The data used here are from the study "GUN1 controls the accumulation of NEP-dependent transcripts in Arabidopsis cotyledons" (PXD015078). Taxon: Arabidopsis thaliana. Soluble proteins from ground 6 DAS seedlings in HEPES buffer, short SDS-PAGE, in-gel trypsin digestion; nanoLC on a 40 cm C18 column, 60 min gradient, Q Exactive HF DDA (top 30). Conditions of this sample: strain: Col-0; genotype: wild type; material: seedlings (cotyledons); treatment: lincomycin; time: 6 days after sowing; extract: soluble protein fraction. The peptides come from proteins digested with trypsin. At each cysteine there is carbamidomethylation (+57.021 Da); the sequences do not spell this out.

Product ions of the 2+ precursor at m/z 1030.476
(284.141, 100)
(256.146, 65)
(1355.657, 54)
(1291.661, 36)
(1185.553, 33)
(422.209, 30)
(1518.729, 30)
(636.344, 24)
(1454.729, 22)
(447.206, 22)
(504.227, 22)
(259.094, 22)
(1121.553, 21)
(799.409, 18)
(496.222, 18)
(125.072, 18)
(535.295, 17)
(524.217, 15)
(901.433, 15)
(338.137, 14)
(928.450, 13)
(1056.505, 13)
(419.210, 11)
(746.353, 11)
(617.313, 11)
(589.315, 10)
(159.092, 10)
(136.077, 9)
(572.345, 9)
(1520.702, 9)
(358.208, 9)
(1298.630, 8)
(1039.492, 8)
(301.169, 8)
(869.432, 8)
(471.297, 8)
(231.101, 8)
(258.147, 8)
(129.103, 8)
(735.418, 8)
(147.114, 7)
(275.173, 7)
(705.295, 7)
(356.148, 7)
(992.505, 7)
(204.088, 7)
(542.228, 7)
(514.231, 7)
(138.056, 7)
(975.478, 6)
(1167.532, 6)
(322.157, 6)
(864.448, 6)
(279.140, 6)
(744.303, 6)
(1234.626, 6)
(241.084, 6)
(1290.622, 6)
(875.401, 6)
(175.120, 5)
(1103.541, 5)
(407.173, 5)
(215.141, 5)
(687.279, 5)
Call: EEPWYGIEQEYTLM[+15.9949]QK
ID confidence: very strong
Next best: none
Calculated monoisotopic mass: 2058.9245 Da | Share of listed intensity explained: 85% | Backbone bonds with an ion: 14 of 15 | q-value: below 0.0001 | Protein: Glutamine synthetase cytosolic isozyme 1-3 (GLN1-3, Q9LVI8) | Location: 122-137 | Protein's organism: Arabidopsis thaliana | Order not fixed by the main ion series: none
Fragment assignments: y1-H2O (129.103) | imm. Y (136.077) | y1 (147.114) | imm. W (159.092) | internal TL (215.141) | a2 (231.101) | b2-H2O (241.084) | internal PW-CO (256.146) | y2-NH3 (258.147) | b2 (259.094) | y2 (275.173) | internal PW (284.141) | b3-H2O (338.137) | b3 (356.148) | y3-CH4SO (358.208) | internal WYG (407.173) | y3 (422.209) | internal PWY (447.206) | y4-CH4SO (471.297) | internal PWYG (504.227) | a4 (514.231) | b4-H2O (524.217) | y4 (535.295) | b4 (542.228) | y5-CH4SO (572.345) | internal PWYGI (617.313) | y5 (636.344) | b5-H2O (687.279) | b5 (705.295) | b6-H2O (744.303) | internal PWYGIE (746.353) | y6 (799.409) | y7-CH4SO (864.448) | y14-CH4SO^2 (869.432) | b7 (875.401) | y14^2 (901.433) | y7 (928.450) | y8-CH4SO (992.505) | y8-NH3 (1039.492) | y8 (1056.505) | y9-CH4SO (1121.553) | y9-H2O (1167.532) | y9 (1185.553) | y11-CH4SO (1291.661) | y10 (1298.630) | y11 (1355.657) | y12-CH4SO (1454.729) | y12 (1518.729)